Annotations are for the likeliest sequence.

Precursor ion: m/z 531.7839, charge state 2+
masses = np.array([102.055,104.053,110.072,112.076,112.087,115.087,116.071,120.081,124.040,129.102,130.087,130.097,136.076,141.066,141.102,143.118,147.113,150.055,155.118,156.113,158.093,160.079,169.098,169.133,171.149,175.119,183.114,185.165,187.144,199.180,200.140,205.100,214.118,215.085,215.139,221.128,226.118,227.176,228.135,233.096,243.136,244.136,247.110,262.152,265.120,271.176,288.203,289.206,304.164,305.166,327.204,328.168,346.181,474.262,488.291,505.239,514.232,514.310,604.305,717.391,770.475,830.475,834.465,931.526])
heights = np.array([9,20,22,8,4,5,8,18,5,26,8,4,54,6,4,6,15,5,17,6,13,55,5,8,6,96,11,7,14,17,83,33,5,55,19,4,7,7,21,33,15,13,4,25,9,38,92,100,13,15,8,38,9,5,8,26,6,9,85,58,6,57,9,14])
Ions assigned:
m/z 102.055: imm(E)
m/z 104.053: imm(M)
m/z 112.087: imm(R-NH3)
m/z 158.093: y1-NH3
m/z 175.119: y1
m/z 187.144: TL-CO internal
m/z 199.180: LI-CO internal
m/z 205.100: a2
m/z 214.118: VN internal
m/z 215.085: b2-H2O
m/z 215.139: TL internal
m/z 227.176: LI internal
m/z 233.096: b2
m/z 262.152: y2
m/z 327.204: IVN internal
m/z 328.168: b3-H2O
m/z 346.181: b3
m/z 505.239: y4
m/z 604.305: y5
m/z 717.391: y6
m/z 830.475: y7
m/z 931.526: y8
ID: MTLIVNESR - 0.99
Modifications: none
Formula: C44H79N13O15S
Theoretical neutral mass: 1061.5539 Da
Share of listed intensity explained: 46%
Bond coverage: 7 of 8
Source protein: Glutamate--tRNA ligase (gltX, P22250)
Taxon: Bacillus subtilis

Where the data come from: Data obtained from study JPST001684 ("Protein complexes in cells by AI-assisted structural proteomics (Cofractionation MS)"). Sampled organism(s): Bacillus subtilis subsp. subtilis str. 168. Recorded for this sample: strain: 168. The enzyme used for digestion was trypsin. Data acquired on Q Exactive.